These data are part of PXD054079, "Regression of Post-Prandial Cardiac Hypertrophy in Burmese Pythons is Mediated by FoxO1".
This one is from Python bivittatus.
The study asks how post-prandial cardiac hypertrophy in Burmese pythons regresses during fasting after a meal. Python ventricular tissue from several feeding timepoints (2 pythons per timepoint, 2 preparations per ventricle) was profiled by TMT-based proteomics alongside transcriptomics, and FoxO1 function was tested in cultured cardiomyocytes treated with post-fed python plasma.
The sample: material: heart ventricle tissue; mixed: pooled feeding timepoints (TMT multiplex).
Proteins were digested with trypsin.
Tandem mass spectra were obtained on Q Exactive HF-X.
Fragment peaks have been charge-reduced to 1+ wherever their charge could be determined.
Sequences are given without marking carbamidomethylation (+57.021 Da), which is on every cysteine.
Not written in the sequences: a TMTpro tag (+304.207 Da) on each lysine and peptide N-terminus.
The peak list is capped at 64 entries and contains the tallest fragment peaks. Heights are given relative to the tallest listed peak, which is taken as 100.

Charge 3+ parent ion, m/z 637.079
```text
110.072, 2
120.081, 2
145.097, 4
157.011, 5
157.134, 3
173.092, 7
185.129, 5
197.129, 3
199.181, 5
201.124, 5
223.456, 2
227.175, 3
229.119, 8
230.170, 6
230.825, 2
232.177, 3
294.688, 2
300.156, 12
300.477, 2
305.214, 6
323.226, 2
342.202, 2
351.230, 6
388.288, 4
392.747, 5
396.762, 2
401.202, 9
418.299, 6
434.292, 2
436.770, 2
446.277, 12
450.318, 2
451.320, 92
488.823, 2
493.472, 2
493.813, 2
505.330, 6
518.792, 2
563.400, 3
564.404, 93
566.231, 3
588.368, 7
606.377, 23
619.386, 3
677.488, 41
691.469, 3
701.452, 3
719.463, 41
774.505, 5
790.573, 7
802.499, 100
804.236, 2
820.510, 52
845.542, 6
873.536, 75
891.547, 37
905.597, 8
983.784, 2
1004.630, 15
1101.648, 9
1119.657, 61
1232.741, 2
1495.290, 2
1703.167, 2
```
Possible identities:
  LSTLTALDILIK	99%
Modified residues: only the fixed ones; Chemical formula: C76[13C]14H159N15[15N]4O24; Theoretical neutral mass: 1908.2156 Da; Matched intensity: 88%; Bond coverage: 11 of 11; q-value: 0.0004; Organism: Python bivittatus; Measured neutral mass: 1908.215 Da
Peak labels:
```text
110.072, 2 [?]
120.081, 2 [?]
145.097, 4 [int. TA-CO]
157.011, 5 [?]
157.134, 3 [int. AL-CO]
173.092, 7 [int. TA]
185.129, 5 [int. AL]
197.129, 3 [?]
199.181, 5 [int. IL-CO]
201.124, 5 [int. LD-CO]
223.456, 2 [?]
227.175, 3 [int. IL]
229.119, 8 [int. LD]
230.170, 6 [?]
230.825, 2 [?]
232.177, 3 [?]
294.688, 2 [?]
300.156, 12 [int. ALD]
300.477, 2 [?]
305.214, 6 [whole tag]
323.226, 2 [?]
342.202, 2 [int. LDI]
351.230, 6 [?]
388.288, 4 [?]
392.747, 5 [?]
396.762, 2 [?]
401.202, 9 [int. TALD]
418.299, 6 [b1]
434.292, 2 [y1-NH3]
436.770, 2 [?]
446.277, 12 [?]
450.318, 2 [?]
451.320, 92 [y1]
488.823, 2 [?]
493.472, 2 [?]
493.813, 2 [?]
505.330, 6 [b2]
518.792, 2 [?]
563.400, 3 [?]
564.404, 93 [y2]
566.231, 3 [?]
588.368, 7 [b3-H2O]
606.377, 23 [b3]
619.386, 3 [?]
677.488, 41 [y3]
691.469, 3 [a4]
701.452, 3 [b4-H2O]
719.463, 41 [b4]
774.505, 5 [?]
790.573, 7 [y4]
802.499, 100 [b5-H2O]
804.236, 2 [?]
820.510, 52 [b5]
845.542, 6 [?]
873.536, 75 [b6-H2O]
891.547, 37 [b6]
905.597, 8 [y5]
983.784, 2 [?]
1004.630, 15 [b7]
1101.648, 9 [b8-H2O]
1119.657, 61 [b8]
1232.741, 2 [b9]
1495.290, 2 [?]
1703.167, 2 [?]
```